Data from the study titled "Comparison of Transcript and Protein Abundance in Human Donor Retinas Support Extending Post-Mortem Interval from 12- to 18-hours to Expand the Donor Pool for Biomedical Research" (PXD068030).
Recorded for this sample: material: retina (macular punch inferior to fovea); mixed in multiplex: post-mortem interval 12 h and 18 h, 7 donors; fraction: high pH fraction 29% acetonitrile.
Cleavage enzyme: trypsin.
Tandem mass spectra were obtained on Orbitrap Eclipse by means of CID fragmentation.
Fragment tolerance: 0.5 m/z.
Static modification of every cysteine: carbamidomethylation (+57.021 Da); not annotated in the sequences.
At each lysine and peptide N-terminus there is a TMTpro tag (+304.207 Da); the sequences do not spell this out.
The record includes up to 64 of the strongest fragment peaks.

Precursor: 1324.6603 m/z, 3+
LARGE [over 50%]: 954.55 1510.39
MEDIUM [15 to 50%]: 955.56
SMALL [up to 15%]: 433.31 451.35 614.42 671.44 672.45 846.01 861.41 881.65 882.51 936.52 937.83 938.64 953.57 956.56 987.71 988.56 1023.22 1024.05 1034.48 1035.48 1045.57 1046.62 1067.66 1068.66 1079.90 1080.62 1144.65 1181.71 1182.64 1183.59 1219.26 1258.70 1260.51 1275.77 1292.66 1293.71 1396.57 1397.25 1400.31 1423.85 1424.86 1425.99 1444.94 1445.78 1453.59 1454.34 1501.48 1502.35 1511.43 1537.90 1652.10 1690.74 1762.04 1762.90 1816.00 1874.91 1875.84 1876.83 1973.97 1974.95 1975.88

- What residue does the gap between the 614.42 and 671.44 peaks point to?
  The spacing comes out at 57.02. That corresponds to glycine (G), residue mass 57.02.

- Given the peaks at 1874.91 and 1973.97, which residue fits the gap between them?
  Taking the difference yields 99.06, in agreement with valine (V), residue mass 99.07.

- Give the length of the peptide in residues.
  A total of 29 residues.

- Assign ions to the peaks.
  - y1, 451.35
- y2, 614.42
- y3, 671.44
- y5, 954.55
- y6, 1067.66
- y7, 1181.71
- y9, 1423.85
- b6, 1034.48
- b12, 1690.74
- b14, 1874.91
- b15, 1973.97
- b15^2, 987.71
- b16^2, 1023.22
- y3 iso1, 672.45
- y5 iso1, 955.56
- b6 iso1, 1035.48
- y6 iso1, 1068.66
- y7 iso1, 1182.64
- y9 iso1, 1424.86
- b14 iso1, 1875.84
- b15 iso1, 1974.95

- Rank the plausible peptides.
  QPNCDDPETEEAALVAIDYINQNLPWGYK 99%